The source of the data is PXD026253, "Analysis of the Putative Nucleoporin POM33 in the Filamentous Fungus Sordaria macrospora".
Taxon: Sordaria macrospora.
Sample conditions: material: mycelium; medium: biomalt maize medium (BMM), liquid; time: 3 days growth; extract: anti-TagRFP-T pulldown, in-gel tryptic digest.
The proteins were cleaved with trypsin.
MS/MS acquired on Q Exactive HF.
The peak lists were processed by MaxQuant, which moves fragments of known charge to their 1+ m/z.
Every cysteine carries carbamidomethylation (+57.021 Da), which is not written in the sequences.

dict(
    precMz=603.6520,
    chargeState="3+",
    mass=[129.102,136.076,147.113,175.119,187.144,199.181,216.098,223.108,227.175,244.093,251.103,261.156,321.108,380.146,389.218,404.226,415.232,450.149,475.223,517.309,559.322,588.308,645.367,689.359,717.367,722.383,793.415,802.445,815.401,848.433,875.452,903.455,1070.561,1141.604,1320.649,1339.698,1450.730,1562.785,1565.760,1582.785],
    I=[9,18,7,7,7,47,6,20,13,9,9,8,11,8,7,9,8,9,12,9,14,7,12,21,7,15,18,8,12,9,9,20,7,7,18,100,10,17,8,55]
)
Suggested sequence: not identified
Neutral mass: 1807.934 Da